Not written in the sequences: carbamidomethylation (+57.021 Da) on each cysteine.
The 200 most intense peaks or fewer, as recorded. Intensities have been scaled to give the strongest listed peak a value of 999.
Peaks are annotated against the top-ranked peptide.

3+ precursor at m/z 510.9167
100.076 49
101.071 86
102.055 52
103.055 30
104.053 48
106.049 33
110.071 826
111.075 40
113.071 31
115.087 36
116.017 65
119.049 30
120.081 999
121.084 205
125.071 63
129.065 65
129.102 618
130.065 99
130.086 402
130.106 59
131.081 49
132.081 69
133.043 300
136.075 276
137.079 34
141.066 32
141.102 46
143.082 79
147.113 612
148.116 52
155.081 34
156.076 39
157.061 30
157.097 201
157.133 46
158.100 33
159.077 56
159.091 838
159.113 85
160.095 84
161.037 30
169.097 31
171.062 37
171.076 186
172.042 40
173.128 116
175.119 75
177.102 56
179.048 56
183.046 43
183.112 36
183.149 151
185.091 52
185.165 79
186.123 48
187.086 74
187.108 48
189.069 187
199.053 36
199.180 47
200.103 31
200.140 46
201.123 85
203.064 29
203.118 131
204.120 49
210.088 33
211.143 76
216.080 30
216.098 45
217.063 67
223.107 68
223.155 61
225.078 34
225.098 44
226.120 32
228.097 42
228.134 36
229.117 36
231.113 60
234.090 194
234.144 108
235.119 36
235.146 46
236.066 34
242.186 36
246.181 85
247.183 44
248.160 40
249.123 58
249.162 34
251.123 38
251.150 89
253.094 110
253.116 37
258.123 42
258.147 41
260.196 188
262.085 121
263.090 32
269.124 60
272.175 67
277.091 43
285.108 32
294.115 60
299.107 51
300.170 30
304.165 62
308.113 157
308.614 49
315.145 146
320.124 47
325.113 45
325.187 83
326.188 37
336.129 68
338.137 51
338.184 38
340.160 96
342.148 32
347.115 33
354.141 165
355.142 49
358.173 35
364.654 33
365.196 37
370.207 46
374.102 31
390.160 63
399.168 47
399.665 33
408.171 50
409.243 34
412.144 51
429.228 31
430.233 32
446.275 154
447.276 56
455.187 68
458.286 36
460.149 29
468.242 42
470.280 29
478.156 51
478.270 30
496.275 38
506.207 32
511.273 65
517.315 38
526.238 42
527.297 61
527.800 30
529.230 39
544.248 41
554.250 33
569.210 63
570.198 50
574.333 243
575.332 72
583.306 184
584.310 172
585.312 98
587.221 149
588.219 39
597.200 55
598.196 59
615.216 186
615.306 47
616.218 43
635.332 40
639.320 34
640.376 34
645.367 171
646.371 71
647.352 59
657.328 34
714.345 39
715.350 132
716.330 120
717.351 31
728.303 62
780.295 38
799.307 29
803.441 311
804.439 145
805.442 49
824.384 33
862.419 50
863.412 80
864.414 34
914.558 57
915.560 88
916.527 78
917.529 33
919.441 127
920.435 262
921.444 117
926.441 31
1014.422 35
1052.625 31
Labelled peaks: 159.09 = Imm-W; 110.07 = Imm-H; 129.10 = y1-H2O; 147.11 = y1; 130.09 = y1-NH3; 803.44 = y8; 133.04 = a1; 574.33 = y5; 234.09 = a2; 260.20 = y2; 615.22 = b5; 645.37 = y6; 354.14 = int TDH; 308.11 = b5^2; 446.28 = y3; 587.22 = a5; 315.15 = int GAW; 804.44 = y8+i; 262.09 = b2; 160.10 = Imm-W+i; 916.53 = y9; 575.33 = y5+i; 646.37 = y6+i; 336.13 = int TDH-H2O; 455.19 = int TTDH; 728.30 = b6; 527.30 = y10^2; 130.11 = y1-H2O+i; 447.28 = y3+i; 148.12 = y1+i; 299.11 = b5-H2O^2; 478.16 = b4; 408.17 = b7^2; 308.61 = b5^2+i; 355.14 = int TDH+i; 805.44 = y8+2i; 399.17 = b7-H2O^2; 616.22 = b5+i; 111.08 = Imm-H+i; 635.33 = y12^2; 588.22 = a5+i; 338.18 = int HIS; 517.32 = y4; 242.19 = y2-H2O; 1014.42 = b10; 364.65 = b6^2; 917.53 = y9+i; 263.09 = b2+i; 200.10 = int AAG; 527.80 = y10^2+i; 460.15 = b4-H2O
Hits:
* CTTDHISAAGAWLK (very strong)
Modified residues: only the fixed ones; Elemental formula: C66H103N19O21S; Calculated monoisotopic mass: 1529.7297 Da; Error: -0.9 ppm; Intensity explained: 43%; Protein: Aconitate hydratase, mitochondrial (DASC09_047590, A0AAV5QRQ2); Position in protein: 604-617; Measured neutral mass: 1529.728 Da

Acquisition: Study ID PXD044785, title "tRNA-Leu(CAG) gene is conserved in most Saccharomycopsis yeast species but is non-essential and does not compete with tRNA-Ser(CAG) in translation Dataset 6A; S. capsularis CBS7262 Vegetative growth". Derived from Saccharomycopsis capsularis. Conditions of this sample: strain: CBS7262; material: cells; time: vegetative growth, 3 days; medium: YPD agar. Digest: trypsin. Acquisition: HCD on Q Exactive.